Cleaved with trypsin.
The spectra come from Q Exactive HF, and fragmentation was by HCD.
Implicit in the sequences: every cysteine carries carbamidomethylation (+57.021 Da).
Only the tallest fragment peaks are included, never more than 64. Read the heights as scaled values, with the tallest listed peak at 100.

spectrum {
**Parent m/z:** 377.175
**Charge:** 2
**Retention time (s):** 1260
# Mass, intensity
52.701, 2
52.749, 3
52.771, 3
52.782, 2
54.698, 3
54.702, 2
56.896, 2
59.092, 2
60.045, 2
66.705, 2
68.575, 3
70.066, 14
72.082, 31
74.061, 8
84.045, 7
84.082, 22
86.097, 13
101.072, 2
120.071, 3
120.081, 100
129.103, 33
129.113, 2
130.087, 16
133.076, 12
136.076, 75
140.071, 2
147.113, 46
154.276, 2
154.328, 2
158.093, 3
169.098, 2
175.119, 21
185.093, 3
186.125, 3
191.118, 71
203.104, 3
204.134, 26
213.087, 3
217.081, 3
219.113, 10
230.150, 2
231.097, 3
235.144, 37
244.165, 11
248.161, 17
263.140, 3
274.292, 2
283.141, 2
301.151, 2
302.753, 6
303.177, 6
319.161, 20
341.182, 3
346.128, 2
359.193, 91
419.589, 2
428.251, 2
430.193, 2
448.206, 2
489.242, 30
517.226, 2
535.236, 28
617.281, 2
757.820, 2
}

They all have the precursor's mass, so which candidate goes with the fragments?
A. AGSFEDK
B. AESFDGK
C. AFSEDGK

Final answer: C, AFSEDGK. The b and y ions that match come to 1 for A, 3 for B and 6 for C.

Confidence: 0.99
Ions assigned:
y1 147.113
y2 204.134
y3 319.161
y4 448.206
y5 535.236
b2 219.113
y1-H2O 129.103
y1-NH3 130.087
y2-H2O 186.125
y3-H2O 301.151
y4-H2O 430.193
y5-H2O 517.226
a2 191.118
imm(S) 60.045
imm(E-H2O) 84.045
imm(K-NH3) 84.082
imm(F) 120.081